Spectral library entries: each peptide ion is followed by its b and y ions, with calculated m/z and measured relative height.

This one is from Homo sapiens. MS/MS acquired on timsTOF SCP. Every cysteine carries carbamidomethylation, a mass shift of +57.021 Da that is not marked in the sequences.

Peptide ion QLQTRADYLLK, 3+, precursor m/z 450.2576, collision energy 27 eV
242.15	51	b2
260.20	100	y2
373.28	82	y3
490.28	56	y8 2+
536.34	52	y4
554.31	75	y9 2+
722.41	26	y6

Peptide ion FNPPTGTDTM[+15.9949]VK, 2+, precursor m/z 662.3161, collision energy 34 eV
262.12	90	b2
359.17	89	b3
456.22	76	b4
494.26	83	y4
609.29	97	y5
614.29	100	b6
710.34	97	y6
767.36	77	y7
868.41	64	y8
965.46	91	y9
1062.51	31	y10

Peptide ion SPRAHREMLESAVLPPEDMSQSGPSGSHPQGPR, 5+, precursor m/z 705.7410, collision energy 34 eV
554.30	42	y5
582.28	51	y12 2+
789.41	71	b14 2+
835.42	48	y8
1008.50	100	b18 2+

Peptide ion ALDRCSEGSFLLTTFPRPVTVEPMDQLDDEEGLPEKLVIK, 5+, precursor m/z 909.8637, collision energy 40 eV
359.27	73	y3
488.71	72	b9 2+
562.25	70	b10 2+
563.35	61	y10 2+
600.44	47	y5
616.29	88	b5
618.79	100	b11 2+
703.32	16	b6
742.90	81	y13 2+
826.54	62	y7
832.36	48	b7
889.38	67	b8
976.42	50	b9
976.49	7	b17 2+
996.65	70	y9
1035.03	68	y18 2+
1123.48	47	b10
1125.07	93	b20 2+
1236.57	7	b11
1239.13	50	b22 2+

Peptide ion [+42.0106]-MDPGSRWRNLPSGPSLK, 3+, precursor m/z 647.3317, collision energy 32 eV
289.09	33	b2
444.28	47	y4
501.30	70	y5
588.34	19	y6
627.85	69	y11 2+
685.39	56	y7
748.86	100	b13 2+
797.38	56	b14 2+
798.47	41	y8
826.46	71	y15 2+
840.90	74	b15 2+
883.97	51	y16 2+
897.44	78	b16 2+

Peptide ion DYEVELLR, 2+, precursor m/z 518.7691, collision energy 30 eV
279.10	22	b2
288.20	33	y2
401.29	34	y3
408.14	100	b3
530.33	43	y4
629.40	67	y5
758.44	90	y6

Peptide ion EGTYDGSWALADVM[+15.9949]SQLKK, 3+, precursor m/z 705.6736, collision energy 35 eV
275.21	37	y2
288.12	100	b3
425.25	93	y7 2+
566.21	69	b5
703.38	57	y12 2+
750.42	51	y6
775.41	45	y14 2+
832.92	63	y15 2+
849.49	23	y7
914.45	7	y16 2+
964.51	44	y8
967.38	82	b9
1035.55	44	y9

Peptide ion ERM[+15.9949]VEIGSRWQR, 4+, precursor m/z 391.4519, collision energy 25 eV
286.15	59	b2
303.18	31	y2
323.18	46	y4 2+
366.70	70	y5 2+
395.21	100	y6 2+
433.19	53	b3
451.75	55	y7 2+
489.26	42	y3
516.27	68	y8 2+
532.25	33	b4
661.30	53	b5
789.41	24	y6

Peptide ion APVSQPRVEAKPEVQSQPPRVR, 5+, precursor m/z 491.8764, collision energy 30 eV
312.70	66	y5 2+
355.20	24	b4
376.73	31	y6 2+
484.28	100	y8 2+
527.34	48	y4
533.81	32	y9 2+
598.33	54	y10 2+
624.39	29	y5
646.86	30	y11 2+
752.45	12	y6

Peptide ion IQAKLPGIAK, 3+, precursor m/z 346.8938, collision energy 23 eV
331.23	67	y3
388.26	68	y4
441.28	56	b4
485.31	77	y5
554.37	21	b5
598.39	100	y6
726.49	28	y7

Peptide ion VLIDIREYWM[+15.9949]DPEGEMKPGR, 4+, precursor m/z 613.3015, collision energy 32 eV
294.67	91	y5 2+
329.19	62	y3
452.22	66	y8 2+
457.29	20	y4
500.75	100	y9 2+
558.26	82	y10 2+
588.33	60	y5
631.78	74	y11 2+
717.37	44	y6
724.82	45	y12 2+
774.38	39	b12 2+
774.39	34	y7
903.44	62	y8
1000.49	41	y9
1062.98	50	y17 2+
1115.52	40	y10

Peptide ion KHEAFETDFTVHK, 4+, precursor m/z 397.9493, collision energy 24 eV
133.58	5	b2 2+
266.16	51	b2
284.17	44	y2
307.16	72	b5 2+
316.18	45	y5 2+
371.68	19	b6 2+
383.24	100	y3
395.20	46	b3
422.20	55	b7 2+
466.24	77	b4
479.72	5	b8 2+
484.29	75	y4
488.74	71	y8 2+
562.27	45	y9 2+
613.31	37	b5
631.36	23	y5
662.31	27	y11 2+
742.35	43	b6
746.38	43	y6
843.40	29	b7
847.43	23	y7
958.43	25	b8
976.47	45	y8
1105.49	14	b9

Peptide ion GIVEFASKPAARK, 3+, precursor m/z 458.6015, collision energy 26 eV
270.18	10	b3
271.67	9	y5 2+
335.72	3	y6 2+
374.25	8	y3
379.24	13	y7 2+
414.76	34	y8 2+
445.29	11	y4
488.29	65	y9 2+
542.34	58	y5
552.81	54	y10 2+
602.35	100	y11 2+
617.33	5	b6
670.44	10	y6
757.47	16	y7
828.51	12	y8
975.57	10	y9
1104.62	5	y10